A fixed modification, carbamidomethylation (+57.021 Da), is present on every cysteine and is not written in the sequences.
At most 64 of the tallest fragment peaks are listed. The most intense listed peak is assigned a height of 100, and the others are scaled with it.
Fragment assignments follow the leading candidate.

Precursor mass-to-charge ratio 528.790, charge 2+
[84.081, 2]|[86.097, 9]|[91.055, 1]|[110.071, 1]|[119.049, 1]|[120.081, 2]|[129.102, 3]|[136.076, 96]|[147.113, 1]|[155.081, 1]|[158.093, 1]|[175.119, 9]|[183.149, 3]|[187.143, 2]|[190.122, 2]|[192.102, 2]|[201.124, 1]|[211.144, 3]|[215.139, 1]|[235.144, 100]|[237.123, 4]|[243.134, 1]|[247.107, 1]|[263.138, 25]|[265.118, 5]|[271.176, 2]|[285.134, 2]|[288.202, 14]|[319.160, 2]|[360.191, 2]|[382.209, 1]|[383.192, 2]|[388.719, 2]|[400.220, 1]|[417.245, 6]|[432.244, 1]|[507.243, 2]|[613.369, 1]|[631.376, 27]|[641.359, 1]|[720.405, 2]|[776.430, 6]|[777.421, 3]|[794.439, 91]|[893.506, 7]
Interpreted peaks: y1 +R = 175.12, y2 +L = 288.20, y3 +E = 417.25, y5 +TI = 631.38, y6 +Y = 794.44, y7 +V = 893.51, b2 +YV = 263.14, y1-NH3 = 158.09, y2-NH3 = 271.18, y3-NH3 = 400.22, y5-H2O = 613.37, y6-H2O = 776.43, y6-H2O(2+) = 388.72, a2 = 235.14, int. TI-CO = 187.14, int. TI = 215.14, int. YT-CO = 237.12, int. IE = 243.13, int. YT-H2O = 247.11, int. YT = 265.12, int. YTIE = 507.24, imm L/I = 86.10, imm Y = 136.08
Best hit: YVYTIELR [99%]
Mods: none
Backbone bonds with an ion: 6 of 7
Order taken from the database: T4-I5

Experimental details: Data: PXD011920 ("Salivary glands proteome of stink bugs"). Sample details: material: salivary glands (mature females); extract: soluble protein, trypsin digest. Cleavage enzyme: trypsin. Instrument | Q Exactive Plus.